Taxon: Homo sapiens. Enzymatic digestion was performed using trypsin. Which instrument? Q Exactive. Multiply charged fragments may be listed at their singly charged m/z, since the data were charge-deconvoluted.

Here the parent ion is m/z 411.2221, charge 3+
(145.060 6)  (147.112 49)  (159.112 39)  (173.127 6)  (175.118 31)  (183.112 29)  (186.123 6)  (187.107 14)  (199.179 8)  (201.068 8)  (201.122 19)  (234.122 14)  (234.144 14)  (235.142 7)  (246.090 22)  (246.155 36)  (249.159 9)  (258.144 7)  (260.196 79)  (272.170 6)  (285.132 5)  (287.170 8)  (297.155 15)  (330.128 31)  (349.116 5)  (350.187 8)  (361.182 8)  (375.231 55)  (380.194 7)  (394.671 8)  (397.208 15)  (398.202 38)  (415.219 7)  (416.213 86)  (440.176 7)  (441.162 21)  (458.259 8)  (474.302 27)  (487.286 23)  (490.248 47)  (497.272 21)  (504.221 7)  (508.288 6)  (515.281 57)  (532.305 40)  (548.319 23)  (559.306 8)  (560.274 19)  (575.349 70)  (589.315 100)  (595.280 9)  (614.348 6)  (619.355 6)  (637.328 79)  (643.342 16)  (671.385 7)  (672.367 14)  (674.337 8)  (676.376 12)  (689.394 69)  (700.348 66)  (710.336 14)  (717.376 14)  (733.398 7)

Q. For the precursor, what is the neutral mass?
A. The neutral mass is 1230.644 Da, from (m/z − 1.00728) × 3.

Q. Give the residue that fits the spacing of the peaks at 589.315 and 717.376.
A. The observed gap, 128.061, agrees with the residue mass of glutamine (Q), 128.059.

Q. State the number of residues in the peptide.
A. Number of residues: 11.

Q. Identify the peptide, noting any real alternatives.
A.
1) KGTEVQVDDIK: near certain, 99%

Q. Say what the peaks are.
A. 147.11 (y1 +K) | 260.20 (y2 +I) | 490.25 (y4 +DD) | 589.32 (y5 +V) | 717.38 (y6 +Q) | 186.12 (b2 +KG) | 287.17 (b3 +T) | 416.21 (b4 +E) | 515.28 (b5 +V) | 258.14 (b5^2+) | 643.34 (b6 +Q) | 700.35 (y6-17) | 350.19 (y6-18^2+) | 398.20 (b4-18) | 497.27 (b5-18) | 487.29 (a5) | 330.13 (int(VDD))